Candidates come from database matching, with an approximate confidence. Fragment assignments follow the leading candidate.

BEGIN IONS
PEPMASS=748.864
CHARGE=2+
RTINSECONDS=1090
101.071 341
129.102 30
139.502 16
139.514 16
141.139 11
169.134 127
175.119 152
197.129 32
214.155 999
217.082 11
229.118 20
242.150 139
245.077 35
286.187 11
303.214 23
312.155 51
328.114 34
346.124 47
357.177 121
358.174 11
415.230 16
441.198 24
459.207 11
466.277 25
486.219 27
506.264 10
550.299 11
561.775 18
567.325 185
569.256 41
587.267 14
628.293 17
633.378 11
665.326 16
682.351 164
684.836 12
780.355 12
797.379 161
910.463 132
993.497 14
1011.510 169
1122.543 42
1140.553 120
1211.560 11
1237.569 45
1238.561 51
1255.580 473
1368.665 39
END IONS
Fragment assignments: y1 (175.119), y2 (303.214), y3 (466.277), y4 (567.325), y5 (682.351), y6 (797.379), y7 (910.463), y8 (1011.510), y8²⁺ (506.264), y9 (1140.553), y10 (1255.580), y10²⁺ (628.293), y11 (1368.665), y11²⁺ (684.836), b2 (242.150), b3 (357.177), b4 (486.219), b5 (587.267), y2-NH3 (286.187), y4-NH3 (550.299), y5-NH3 (665.326), y6-NH3 (780.355), y8-H2O (993.497), y9-H2O (1122.543), y9-H2O²⁺ (561.775), y10-H2O (1237.569), y10-NH3 (1238.561), b5-H2O (569.256), a1 (101.071), a2 (214.155), int(DT) (217.082), int(ID) (229.118), int(DE) (245.077), int(DET-H2O) (328.114), int(DET) (346.124), int(IDET) (459.207)
Leading candidate: (cam)-AIDETIDDTYKR, fair, 80% or anything else, speculative, 20%
Observed mass: 1495.713 Da

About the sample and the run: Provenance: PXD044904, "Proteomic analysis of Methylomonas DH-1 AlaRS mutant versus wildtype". In terms of species, the sample is from Methylomonas sp. Conditions of this sample: strain: DH-1; material: cells; medium: nitrate mineral salts medium with 20% methane. Cleaved with trypsin. For these measurements the instrument was Q Exactive Plus and fragmentation was done by HCD.